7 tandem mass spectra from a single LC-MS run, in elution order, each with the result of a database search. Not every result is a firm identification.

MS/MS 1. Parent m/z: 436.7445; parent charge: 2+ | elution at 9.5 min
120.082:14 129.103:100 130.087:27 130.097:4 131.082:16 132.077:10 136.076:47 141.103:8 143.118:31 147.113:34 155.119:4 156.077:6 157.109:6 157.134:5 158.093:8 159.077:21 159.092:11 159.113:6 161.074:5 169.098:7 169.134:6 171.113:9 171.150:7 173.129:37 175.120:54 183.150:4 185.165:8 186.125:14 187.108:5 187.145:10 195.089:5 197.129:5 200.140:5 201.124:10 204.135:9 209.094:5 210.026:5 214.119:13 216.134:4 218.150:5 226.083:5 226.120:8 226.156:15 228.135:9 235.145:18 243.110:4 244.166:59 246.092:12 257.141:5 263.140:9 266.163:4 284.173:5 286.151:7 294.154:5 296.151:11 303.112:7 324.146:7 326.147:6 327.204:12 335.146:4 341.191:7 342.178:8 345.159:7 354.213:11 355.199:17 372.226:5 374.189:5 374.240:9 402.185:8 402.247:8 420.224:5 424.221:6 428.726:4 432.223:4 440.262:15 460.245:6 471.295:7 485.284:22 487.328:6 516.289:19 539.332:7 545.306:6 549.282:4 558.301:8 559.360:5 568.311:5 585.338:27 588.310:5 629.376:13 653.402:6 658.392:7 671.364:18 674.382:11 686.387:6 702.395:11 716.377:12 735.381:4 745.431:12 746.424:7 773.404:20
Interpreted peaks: 147.113 y1 | 244.166 y2 | 686.387 y7 | 187.108 b2 | 129.103 y1-H2O | 130.087 y1-NH3 | 226.156 y2-H2O | 169.098 b2-H2O | 159.113 a2
ID: VSSGLANPK
Posterior probability: 0.60

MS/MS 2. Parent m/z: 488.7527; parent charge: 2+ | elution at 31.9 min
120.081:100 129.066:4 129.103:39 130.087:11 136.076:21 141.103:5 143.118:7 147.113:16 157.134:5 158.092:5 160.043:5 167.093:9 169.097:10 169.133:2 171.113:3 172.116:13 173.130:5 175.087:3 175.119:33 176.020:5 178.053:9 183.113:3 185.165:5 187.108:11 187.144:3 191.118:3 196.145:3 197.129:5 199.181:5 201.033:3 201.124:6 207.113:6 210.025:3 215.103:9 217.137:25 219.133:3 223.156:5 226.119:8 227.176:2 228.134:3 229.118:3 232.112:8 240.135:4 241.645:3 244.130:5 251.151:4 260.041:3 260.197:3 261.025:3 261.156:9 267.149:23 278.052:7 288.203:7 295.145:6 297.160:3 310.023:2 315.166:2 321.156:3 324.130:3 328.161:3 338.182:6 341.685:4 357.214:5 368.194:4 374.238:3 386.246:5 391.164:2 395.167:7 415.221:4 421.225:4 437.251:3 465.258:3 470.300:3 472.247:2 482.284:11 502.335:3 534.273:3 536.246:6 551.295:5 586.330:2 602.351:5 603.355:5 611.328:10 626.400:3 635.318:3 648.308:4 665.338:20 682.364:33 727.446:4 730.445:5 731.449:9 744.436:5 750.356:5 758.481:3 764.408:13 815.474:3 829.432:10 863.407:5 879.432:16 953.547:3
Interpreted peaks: 175.119 y1 | 482.284 y4 | 241.645 y4²⁺ | 611.328 y5 | 682.364 y6 | 341.685 y6²⁺ | 829.432 y7 | 415.221 y7²⁺ | 295.145 b2 | 158.092 y1-NH3 | 465.258 y4-NH3 | 297.160 y5-H2O²⁺ | 267.149 a2 | 120.081 imm F
ID: FFAEGIHR
Posterior probability: 0.85
Elemental formula: C46H65N13O11
Intensity explained: 32%
Bond coverage: 5 of 7
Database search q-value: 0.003
Residues the ladder does not order: G5-H7

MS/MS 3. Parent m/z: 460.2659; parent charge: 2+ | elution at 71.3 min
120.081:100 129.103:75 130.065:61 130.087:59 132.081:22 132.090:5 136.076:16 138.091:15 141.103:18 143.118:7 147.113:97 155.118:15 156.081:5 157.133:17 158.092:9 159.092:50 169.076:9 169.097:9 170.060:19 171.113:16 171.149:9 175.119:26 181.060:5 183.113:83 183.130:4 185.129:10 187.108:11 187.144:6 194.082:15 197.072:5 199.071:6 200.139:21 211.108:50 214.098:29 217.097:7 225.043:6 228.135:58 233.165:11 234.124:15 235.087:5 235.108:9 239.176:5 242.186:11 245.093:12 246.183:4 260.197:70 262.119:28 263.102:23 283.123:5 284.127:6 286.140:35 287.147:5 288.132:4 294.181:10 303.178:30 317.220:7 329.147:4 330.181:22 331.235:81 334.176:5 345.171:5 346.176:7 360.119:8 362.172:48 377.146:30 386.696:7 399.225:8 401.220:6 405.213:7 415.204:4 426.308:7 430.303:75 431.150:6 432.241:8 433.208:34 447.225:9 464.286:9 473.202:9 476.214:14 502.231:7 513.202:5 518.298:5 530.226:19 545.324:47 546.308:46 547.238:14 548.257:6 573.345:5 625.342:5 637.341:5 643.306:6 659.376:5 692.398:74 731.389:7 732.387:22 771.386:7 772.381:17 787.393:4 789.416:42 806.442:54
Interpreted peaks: 147.113 y1 | 260.197 y2 | 331.235 y3 | 430.303 y4 | 692.398 y6 | 806.442 y7 | 228.135 b2 | 129.103 y1-H2O | 130.087 y1-NH3 | 242.186 y2-H2O | 789.416 y7-NH3 | 211.108 b2-NH3 | 473.202 b4-NH3 | 643.306 b6-NH3 | 200.139 a2 | 143.118 internal VA-CO | 157.133 internal AL-CO | 171.113 internal VA | 185.129 internal AL | 234.124 internal NF-CO | 235.108 internal FD-CO | 262.119 internal NF | 263.102 internal FD | 286.140 internal DVA | 362.172 internal FDV | 377.146 internal NFD | 399.225 internal DVAL | 433.208 internal FDVA | 476.214 internal NFDV | 120.081 imm F
ID: LNFDVALK
Posterior probability: 0.99
Elemental formula: C43H70N10O12
Intensity explained: 56%
Bond coverage: 6 of 7
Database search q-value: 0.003
Residues the ladder does not order: F3-D4

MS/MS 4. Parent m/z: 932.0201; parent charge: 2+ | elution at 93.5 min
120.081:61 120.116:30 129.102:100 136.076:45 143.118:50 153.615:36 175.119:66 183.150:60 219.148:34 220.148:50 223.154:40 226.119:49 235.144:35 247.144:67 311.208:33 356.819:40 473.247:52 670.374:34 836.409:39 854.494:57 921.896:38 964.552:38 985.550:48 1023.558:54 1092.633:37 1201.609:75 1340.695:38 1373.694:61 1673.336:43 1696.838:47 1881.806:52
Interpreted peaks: nothing assigned
ID: not identified

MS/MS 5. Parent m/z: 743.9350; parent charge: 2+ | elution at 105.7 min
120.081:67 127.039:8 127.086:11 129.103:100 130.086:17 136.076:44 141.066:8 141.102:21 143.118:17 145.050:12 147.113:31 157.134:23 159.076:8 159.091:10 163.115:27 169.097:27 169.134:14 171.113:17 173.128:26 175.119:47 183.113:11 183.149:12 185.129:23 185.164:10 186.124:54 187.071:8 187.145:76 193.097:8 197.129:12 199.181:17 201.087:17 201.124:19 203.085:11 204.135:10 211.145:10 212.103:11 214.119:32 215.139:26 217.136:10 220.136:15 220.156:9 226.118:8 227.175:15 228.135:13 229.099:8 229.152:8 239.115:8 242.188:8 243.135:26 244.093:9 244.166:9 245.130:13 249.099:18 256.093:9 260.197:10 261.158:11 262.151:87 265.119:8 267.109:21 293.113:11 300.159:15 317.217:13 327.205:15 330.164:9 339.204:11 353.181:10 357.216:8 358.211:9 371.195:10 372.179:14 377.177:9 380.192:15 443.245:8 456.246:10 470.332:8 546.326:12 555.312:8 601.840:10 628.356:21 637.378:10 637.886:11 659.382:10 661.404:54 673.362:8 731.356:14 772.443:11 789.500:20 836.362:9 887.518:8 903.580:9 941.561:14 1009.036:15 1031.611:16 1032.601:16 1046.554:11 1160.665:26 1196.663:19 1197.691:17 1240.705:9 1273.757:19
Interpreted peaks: 175.119 y1 | 661.404 y5 | 789.500 y6 | 1031.611 y8 | 1160.665 y9 | 1273.757 y10 | 637.378 y10²⁺ | 214.119 b2 | 327.205 b3 | 456.246 b4 | 186.124 a2 | 136.076 imm Y | 637.886 y10²⁺ 13C
ID: NVLEELKPYLLR
Posterior probability: 0.80

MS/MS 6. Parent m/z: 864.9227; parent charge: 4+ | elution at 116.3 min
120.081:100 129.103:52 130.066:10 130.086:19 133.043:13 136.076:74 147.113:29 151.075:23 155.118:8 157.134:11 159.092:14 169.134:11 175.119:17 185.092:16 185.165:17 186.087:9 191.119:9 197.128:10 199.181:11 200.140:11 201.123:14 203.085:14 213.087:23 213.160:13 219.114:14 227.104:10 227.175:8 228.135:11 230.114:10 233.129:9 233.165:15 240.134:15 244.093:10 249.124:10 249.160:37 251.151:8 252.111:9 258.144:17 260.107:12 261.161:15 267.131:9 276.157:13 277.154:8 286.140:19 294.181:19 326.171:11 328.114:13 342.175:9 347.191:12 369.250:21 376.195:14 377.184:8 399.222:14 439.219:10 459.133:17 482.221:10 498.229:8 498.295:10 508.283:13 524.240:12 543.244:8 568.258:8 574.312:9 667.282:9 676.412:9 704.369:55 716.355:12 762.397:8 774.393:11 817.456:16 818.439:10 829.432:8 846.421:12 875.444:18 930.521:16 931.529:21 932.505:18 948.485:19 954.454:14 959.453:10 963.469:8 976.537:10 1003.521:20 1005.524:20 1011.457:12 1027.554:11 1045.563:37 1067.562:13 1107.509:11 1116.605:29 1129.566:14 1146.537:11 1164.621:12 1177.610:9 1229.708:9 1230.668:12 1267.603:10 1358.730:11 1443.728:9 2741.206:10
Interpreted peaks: nothing assigned
ID: unidentified

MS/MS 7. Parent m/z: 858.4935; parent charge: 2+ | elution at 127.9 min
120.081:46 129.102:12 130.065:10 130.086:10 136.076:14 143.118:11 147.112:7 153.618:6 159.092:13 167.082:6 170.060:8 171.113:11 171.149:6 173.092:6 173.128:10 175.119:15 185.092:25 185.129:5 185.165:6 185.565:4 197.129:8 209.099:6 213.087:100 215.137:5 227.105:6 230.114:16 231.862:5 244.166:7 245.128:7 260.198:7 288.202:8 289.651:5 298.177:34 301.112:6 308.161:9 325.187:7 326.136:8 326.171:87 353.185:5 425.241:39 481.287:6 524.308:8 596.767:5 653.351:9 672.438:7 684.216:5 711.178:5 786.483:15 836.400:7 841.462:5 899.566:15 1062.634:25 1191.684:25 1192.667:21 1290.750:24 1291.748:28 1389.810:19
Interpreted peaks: nothing assigned
ID: no confident match

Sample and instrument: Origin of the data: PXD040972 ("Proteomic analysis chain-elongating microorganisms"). Conditions of this sample: organism: Clostridium kluyveri-dominated enrichment culture; material: cell pellet; medium: mineral medium. Enzymatic digestion was performed using trypsin. How were the spectra acquired? On Q Exactive, using HCD.